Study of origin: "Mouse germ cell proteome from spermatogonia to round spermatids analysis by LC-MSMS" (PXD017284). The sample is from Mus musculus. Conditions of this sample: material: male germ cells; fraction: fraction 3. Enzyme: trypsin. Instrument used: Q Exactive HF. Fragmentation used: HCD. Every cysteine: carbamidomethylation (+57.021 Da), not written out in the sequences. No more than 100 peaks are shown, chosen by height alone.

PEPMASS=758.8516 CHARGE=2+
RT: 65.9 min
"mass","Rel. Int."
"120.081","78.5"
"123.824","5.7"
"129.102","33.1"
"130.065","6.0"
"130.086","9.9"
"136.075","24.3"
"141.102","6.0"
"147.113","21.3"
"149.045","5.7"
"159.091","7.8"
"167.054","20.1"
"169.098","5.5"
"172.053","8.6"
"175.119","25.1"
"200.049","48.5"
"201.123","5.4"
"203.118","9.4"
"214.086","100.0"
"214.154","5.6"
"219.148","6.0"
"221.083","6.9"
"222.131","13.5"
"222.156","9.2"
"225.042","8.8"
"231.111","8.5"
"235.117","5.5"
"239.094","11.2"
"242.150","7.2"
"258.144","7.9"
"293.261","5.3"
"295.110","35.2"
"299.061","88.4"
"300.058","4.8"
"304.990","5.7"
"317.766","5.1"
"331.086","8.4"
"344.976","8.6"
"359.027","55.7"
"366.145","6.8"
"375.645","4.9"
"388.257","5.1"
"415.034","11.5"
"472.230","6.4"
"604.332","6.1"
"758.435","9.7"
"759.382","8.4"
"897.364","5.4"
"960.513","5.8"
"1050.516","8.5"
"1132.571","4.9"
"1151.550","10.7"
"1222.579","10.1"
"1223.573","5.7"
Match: FM(+15.99)ATSDLMSELQK [99%]
Modifications: oxidation on M2; Molecular formula: C64H105N15O23S2; Mass error: -4.1 ppm; Share of listed intensity explained: 29%; Backbone bonds with an ion: 6 of 12; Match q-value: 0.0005; Source protein: Cullin-associated NEDD8-dissociated protein 2 (Cand2, Q6ZQ73); Protein's organism: Mus musculus; Observed mass: 1515.689 Da
Interpreted peaks: 120.081: immonium F; 295.110: b(2)+; 129.102: y(1)-H2O+; 147.113: y(1)+; 1151.550: y(10)+; 1222.579: y(11)+; 130.086: y(1)-NH3+; 231.111: b(2)-CH4SO+; 1050.516: y(9)+; 258.144: y(2)-NH3+; 366.145: b(3)+; 604.332: y(5)+; 1223.573: y(11)+ 13C; 388.257: y(3)+